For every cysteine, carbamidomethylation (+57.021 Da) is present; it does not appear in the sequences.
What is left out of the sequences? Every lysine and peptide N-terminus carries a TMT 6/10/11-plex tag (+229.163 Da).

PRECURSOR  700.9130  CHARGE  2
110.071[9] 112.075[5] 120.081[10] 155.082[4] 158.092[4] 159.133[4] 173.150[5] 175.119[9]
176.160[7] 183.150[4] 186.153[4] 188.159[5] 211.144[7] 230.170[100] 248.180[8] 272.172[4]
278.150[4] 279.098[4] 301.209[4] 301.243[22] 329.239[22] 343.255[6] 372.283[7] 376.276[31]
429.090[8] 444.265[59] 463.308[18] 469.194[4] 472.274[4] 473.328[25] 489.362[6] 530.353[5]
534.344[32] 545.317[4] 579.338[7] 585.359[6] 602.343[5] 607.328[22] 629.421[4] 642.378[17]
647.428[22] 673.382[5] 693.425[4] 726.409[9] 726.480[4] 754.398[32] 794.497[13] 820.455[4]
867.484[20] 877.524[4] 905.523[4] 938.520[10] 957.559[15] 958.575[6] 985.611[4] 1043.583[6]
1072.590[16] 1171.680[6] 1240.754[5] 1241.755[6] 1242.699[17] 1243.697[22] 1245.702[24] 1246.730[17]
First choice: VDYFIASK - 99%
PTMs: only the fixed ones | Molecular formula: C61[13C]8H107N11[15N]2O17 | Precursor mass error: -0.2 ppm | Matched intensity: 58% | Cleavages seen: 7 of 7 | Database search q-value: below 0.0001 | Order not shown by the fragments: none
Annotated peaks: y1 376.28; y2 463.31; y3 534.34; y4 647.43; y5 794.50; y6 957.56; y7 1072.59; b1 329.24; b2 444.27; b3 607.33; b4 754.40; b5 867.48; b6 938.52; y4-H2O 629.42; a1 301.24; a3 579.34; internal DY 279.10; Imm-F 120.08; whole tag 230.17

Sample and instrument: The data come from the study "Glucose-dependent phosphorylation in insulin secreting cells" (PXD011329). The sample is from Rattus norvegicus. Sample details: strain: INS-1E; material: cell lysate; medium: Krebs-Ringer bicarbonate HEPES buffer; multiplexed conditions: high glucose 16.7 mM and low glucose 2.5 mM at 5, 30 and 60 min. The protease used was trypsin. Mass spectrometer used: LTQ Orbitrap Elite.